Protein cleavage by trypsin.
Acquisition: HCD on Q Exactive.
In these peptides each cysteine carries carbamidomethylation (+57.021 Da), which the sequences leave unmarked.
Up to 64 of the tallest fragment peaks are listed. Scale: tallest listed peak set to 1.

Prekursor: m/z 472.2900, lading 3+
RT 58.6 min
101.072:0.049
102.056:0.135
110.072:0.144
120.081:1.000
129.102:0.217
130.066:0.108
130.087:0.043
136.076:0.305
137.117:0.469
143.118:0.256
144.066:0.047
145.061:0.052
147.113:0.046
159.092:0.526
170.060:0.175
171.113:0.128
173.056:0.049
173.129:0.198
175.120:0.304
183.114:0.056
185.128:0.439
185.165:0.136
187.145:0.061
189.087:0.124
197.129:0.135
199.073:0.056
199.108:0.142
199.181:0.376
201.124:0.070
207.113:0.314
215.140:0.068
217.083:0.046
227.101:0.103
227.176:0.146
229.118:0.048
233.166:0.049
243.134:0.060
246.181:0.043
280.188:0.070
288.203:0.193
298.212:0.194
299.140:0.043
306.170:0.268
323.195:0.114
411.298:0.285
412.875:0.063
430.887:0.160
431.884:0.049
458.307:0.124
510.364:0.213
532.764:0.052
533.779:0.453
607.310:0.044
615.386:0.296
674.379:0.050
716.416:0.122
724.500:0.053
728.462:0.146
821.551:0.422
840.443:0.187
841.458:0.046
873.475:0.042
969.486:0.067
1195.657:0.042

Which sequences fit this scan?
#1 DGVWK[Label:13C(6)15N(2)]PTLVILR[Label:13C(6)15N(4)] - confident, 99%

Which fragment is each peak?
a2 at 145.061, immonium W at 159.092, b2 at 173.056, y1 at 185.128, y2 at 298.212, y3 at 411.298, y4 at 510.364, y6 at 724.500, y7 at 821.551

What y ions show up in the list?
y1, y2, y3, y4, y6 and y7.